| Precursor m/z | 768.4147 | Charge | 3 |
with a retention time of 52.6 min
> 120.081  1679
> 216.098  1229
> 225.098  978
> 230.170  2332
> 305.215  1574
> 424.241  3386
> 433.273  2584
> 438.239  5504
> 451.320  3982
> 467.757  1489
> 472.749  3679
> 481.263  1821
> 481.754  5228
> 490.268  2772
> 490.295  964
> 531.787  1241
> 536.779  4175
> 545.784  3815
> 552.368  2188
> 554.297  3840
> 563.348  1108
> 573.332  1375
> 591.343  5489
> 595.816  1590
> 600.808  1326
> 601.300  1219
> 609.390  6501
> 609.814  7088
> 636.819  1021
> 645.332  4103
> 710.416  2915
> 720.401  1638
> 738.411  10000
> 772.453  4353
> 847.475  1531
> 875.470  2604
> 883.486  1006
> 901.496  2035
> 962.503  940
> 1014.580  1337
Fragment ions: 451.320 y1 +K[+304.2071]; 552.368 y2 +T; 609.390 y3 +G; 772.453 y4 +Y; 901.496 y5 +E; 1014.580 y6 +L; 433.273 b1 +[+304.2071]-Q; 490.295 b2 +G; 591.343 b3 +T; 738.411 b4 +F; 875.470 b5 +H; 438.239 b5++; 962.503 b6 +S; 481.754 b6++; 545.784 b7++ +Q; 609.814 b8++ +Q; 645.332 b9++ +A; 883.486 y5-H2O; 573.332 b3-H2O; 720.401 b4-H2O; 472.749 b6-H2O++; 536.779 b7-H2O++; 600.808 b8-H2O++; 601.300 b8-NH3++; 636.819 b9-NH3++; 563.348 a3; 710.416 a4; 847.475 a5; 216.098 SQ internal; 225.098 HS internal; 120.081 imm(F); 305.215 cleaved tag
ID: [+304.2071]-QGTFHSQQALEYGTK[+304.2071] (confidence 0.99)
Modifications: a TMTpro tag on the N-terminus and a TMTpro tag on K15; Molecular formula: C90[13C]14H161N23[15N]4O31; Theoretical neutral mass: 2302.2203 Da; Precursor error: +0.9 ppm; Matched intensity: 84%; Bond coverage: 14 of 14

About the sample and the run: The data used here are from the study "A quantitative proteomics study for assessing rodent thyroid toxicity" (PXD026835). The sample is from Rattus norvegicus. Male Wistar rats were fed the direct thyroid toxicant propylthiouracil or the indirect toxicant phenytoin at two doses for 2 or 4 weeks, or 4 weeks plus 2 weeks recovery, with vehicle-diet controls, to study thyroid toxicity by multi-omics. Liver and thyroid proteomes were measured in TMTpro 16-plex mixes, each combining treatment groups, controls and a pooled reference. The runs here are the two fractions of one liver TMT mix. Experimental condition: strain: Wistar (RjHan:WI), male; material: liver; fraction: 1. Proteolysis: trypsin. These are HCD spectra acquired on Q Exactive HF.